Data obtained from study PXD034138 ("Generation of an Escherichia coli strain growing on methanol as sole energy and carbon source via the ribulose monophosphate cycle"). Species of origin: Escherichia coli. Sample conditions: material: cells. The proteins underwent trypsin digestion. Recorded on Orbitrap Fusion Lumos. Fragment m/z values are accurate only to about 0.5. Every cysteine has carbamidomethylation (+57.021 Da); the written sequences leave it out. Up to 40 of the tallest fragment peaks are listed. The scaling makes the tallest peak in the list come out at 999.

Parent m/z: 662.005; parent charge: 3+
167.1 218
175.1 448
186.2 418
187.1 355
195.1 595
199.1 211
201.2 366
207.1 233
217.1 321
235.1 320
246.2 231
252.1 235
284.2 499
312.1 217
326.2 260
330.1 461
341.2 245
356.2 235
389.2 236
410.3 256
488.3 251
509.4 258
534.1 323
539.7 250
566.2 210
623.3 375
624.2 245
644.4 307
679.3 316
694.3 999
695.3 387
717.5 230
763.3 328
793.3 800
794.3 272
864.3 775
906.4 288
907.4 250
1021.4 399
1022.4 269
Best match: GHGKDALGQVDIVANYNGR [firm, 99%]
Mods: none | Bonds covered: 12 of 18 | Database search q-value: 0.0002 | Precursor neutral mass: 1982.993 Da | Order not shown by the fragments: G1-H2, K4-A6, G8-Q9, Y16-G18
Annotation: a2+ = 167.1, y1+ = 175.1, b2+ = 195.1, b3+ = 252.1, y5++ = 312.1, y4+ = 509.4, b11++ = 539.7, b6+ = 566.2, y5+ = 623.3, b7+ = 679.3, y6+ = 694.3, y6+ M+1 = 695.3, y7+ = 793.3, y7+ M+1 = 794.3, b9+ = 864.3, y8+ = 906.4, y9+ = 1021.4, y9+ M+1 = 1022.4